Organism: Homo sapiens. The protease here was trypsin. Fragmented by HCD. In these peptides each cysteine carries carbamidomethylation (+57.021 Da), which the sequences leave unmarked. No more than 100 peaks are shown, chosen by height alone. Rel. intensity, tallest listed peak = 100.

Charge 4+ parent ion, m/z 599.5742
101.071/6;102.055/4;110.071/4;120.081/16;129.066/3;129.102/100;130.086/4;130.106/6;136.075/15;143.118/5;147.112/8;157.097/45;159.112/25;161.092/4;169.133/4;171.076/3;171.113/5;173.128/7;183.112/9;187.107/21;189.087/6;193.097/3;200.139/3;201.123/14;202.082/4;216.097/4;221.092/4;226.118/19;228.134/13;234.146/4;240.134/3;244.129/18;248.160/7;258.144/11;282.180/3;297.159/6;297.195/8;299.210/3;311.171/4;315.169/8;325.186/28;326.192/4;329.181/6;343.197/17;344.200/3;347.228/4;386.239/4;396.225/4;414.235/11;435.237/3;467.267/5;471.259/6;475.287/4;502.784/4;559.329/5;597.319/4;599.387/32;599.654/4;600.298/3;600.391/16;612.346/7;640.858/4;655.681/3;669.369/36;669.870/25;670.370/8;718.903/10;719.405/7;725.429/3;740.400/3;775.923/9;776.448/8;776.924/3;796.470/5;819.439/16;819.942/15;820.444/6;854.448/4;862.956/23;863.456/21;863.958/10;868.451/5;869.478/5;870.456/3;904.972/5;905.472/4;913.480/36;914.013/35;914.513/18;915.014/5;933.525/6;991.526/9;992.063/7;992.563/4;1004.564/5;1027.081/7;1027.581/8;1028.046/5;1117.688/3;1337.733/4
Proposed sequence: [+43.0058]-ISVAGVTSSNVGYLAHAIHQVTK
Confidence: secure, 99%
Formula: C105H171N31O33
Precursor mass error: +0.9 ppm
Share of listed intensity explained: 76%
Bond coverage: 22 of 22
Taxon: Homo sapiens
Precursor neutral mass: 2394.268 Da
Order taken from the database: none
Identified fragments: imm Q = 101.071, imm H = 110.071, int AG = 129.066, a1 = 129.102, y1-NH3 = 130.086, a1 isotope = 130.106, imm Y = 136.075, int VA-CO = 143.118, y1 = 147.112, b1 = 157.097, int SV-CO = 159.112, int TS-CO = 161.092, int TS-H2O = 171.076, int VA = 171.113, int VT-CO = 173.128, int VT-H2O = 183.112, int SV = 187.107, int TS = 189.087, int GY-CO = 193.097, int QV-CO = 200.139, int VT = 201.123, int SN = 202.082, int GY = 221.092, b2-H2O = 226.118, int QV = 228.134, int SVA-H2O = 240.134, b2 = 244.129, y2 = 248.160, int SVA = 258.144, int QVT-H2O = 311.171, b3-H2O = 325.186, b3-H2O isotope = 326.192, int QVT = 329.181, b3 = 343.197, b3 isotope = 344.200, y3 = 347.228, a4 = 386.239, b4-H2O = 396.225, b4 = 414.235, y8++ = 467.267, b5 = 471.259, y4 = 475.287, y9++ = 502.784, y10++ = 559.329, y5 = 612.346, y11++ = 640.858, y12++ = 669.369, y12++ isotope = 669.870, y12++ 2nd isotope = 670.370, y13++ = 718.903, y13++ isotope = 719.405, y6 = 725.429, b8-H2O = 740.400, y14++ = 775.923, y7 = 796.470, y15++ = 819.439, y15++ isotope = 819.942, y15++ 2nd isotope = 820.444, y16-NH3++ = 854.448, y16++ = 862.956, y16++ isotope = 863.456, y16++ 2nd isotope = 863.958, y17-NH3++ = 904.972, y17-NH3++ isotope = 905.472, y17++ = 913.480, y8 = 933.525, y19++ = 991.526, y9 = 1004.564, y12 = 1337.733